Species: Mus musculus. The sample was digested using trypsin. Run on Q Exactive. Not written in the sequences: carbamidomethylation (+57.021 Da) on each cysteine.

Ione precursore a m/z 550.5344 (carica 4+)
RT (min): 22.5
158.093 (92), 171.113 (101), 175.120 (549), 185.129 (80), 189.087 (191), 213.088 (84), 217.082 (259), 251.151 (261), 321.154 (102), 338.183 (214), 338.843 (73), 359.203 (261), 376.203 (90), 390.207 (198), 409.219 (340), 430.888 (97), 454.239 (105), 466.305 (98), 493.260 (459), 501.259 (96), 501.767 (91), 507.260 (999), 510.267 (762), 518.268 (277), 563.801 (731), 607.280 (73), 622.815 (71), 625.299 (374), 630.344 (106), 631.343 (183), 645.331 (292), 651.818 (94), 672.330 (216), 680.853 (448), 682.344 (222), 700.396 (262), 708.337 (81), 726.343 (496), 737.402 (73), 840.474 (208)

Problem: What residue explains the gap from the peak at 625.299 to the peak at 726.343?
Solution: The separation is 101.044, consistent with threonine (T) at residue mass 101.048.

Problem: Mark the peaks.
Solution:
  175.12 y1
  338.18 y2
  409.22 y3
  510.27 y4
  625.30 y5
  726.34 y6
  682.34 b5
  390.21 b6^2
  507.26 b8^2
  563.80 b9^2
  376.20 b9^3
  645.33 b10^2
  680.85 b11^2
  454.24 b11^3
  737.40 b12^2
  158.09 y1-17
  321.15 y2-17
  607.28 y5-18
  708.34 y6-18
  672.33 b11-17^2
  185.13 internal-AI
  189.09 internal-TD-28
  217.08 internal-TD
  251.15 internal-HI

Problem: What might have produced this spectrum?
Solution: KRHEMPPHIYAITDTAYR
ID confidence: near certain, 99%

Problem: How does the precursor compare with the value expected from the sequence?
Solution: The calculated m/z equals 550.5336; accordingly, the error equals +1.4 ppm.

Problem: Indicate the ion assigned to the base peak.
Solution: The m/z 507.260 peak is b8^2, meaning the first 8 residues (KRHEMPPH), charge 2+.